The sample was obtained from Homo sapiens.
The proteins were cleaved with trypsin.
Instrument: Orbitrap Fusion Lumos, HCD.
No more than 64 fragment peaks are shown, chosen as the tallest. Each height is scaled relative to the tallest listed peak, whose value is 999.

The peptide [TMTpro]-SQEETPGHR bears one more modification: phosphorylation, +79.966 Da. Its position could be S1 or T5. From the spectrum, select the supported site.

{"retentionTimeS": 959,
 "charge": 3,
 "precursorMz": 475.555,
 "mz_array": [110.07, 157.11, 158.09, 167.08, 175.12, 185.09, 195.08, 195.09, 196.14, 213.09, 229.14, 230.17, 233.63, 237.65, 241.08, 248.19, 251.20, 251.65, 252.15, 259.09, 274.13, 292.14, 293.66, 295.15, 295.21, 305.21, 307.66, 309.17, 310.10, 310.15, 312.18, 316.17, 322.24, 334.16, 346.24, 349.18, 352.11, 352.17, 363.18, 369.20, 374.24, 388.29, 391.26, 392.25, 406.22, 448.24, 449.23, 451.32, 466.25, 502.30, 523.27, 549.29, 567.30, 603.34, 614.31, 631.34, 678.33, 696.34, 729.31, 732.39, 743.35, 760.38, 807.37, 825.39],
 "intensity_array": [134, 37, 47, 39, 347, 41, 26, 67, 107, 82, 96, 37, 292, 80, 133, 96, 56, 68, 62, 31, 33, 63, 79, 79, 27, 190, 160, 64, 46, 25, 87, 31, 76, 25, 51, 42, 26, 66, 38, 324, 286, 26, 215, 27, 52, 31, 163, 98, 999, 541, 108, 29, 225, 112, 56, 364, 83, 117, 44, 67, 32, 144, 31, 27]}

The site of modification is S1; the peptide is [TMTpro]-S[Phospho]QEETPGHR. The ion evidence from y5 at 567.30, y6 at 696.34 and b3 at 729.31 matches a modified S1 and not a modification on T5.

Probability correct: 0.99
Peak labels: imm(H) (110.07) | y1-H2O (157.11) | y1-NH3 (158.09) | y1 (175.12) | GH internal (195.09) | y4^2+ (233.63) | EE-H2O internal (241.08) | EE internal (259.09) | PGH internal (292.14) | y2-NH3 (295.15) | cleaved tag (305.21) | y2 (312.18) | y3-NH3 (352.17) | y3 (369.20) | y4-H2O (448.24) | y4-NH3 (449.23) | y4 (466.25) | b2-H3PO4 (502.30) | y5-H2O (549.29) | y5 (567.30) | b3-H3PO4 (631.34) | y6-H2O (678.33) | y6 (696.34) | b3 (729.31) | b4-H3PO4 (760.38) | y7-H2O (807.37) | y7 (825.39)